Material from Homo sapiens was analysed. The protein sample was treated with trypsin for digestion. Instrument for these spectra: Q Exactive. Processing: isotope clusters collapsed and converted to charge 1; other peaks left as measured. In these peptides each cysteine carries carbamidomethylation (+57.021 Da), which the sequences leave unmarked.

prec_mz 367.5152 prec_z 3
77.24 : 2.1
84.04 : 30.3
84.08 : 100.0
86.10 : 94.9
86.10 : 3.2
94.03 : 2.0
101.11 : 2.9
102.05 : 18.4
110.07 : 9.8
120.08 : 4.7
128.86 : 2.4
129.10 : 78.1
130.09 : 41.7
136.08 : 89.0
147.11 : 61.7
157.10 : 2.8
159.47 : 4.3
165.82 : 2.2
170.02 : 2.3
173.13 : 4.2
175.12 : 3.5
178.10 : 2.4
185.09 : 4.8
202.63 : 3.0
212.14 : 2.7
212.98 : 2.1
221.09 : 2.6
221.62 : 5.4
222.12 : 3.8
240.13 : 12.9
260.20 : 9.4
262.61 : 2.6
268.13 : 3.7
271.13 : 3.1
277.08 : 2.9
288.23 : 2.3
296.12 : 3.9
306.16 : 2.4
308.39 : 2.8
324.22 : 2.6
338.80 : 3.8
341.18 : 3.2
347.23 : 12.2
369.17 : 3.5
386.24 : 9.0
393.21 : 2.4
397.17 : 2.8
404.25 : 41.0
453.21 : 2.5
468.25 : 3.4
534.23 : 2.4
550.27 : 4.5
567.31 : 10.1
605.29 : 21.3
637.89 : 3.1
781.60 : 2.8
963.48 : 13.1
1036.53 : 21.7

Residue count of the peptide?
9 amino acid residues.

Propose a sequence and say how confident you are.
M[Oxidation]EKEYGSLK (0.99)

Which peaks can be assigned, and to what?
84.08 [imm(K-17)]; 86.10 [imm(L/I)]; 136.08 [imm(Y)]; 129.10 [y1-18]; 147.11 [y1]; 130.09 [y1-17]; 404.25 [y4]; 84.04 [imm(E-18)]; 102.05 [imm(E)]; 347.23 [y3]; 567.31 [y5]; 260.20 [y2]; 386.24 [y4-18]; 468.25 [y8-18^2]; 341.18 [b3-64]; 202.63 [y4^2]; 277.08 [b2]; 101.11 [imm(K)]; 221.09 [YG internal]; 534.23 [b4]

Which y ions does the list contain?
y1, y2, y3, y4 and y5.

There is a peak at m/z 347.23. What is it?
The signal at m/z 347.23 is annotated y3: the last 3 residues (SLK), charge 1+.